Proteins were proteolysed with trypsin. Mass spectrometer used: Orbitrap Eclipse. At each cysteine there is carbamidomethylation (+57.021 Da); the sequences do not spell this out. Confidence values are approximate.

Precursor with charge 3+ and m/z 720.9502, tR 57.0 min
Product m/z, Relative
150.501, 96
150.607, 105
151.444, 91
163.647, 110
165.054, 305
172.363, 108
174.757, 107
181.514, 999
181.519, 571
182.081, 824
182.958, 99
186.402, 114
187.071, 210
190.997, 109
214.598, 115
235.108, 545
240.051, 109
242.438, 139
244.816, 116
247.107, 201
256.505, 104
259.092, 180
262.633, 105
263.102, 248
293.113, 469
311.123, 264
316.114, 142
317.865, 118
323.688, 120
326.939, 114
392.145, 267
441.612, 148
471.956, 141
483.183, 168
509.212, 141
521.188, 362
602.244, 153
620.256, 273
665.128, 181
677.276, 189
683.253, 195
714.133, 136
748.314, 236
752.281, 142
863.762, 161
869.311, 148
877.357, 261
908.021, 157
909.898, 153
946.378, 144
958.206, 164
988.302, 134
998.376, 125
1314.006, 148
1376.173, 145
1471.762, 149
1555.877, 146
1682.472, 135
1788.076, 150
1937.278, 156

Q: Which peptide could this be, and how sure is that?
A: DFEEVGAESAEGAGEGEGEEY - 99%

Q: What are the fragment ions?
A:
y1	182.081
y2	311.123
y6	683.253
y8	869.311
b2	263.102
b3	392.145
b4	521.188
b5	620.256
b6	677.276
b7	748.314
b8	877.357
y2-18	293.113
b5-18	602.244
b9-18	946.378
a2	235.108
internal-EGE	316.114

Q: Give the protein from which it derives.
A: Tubulin alpha-2 chain (TUBA2, P09205), residues 431 to 451; the same sequence is also encoded elsewhere (other genes: 2).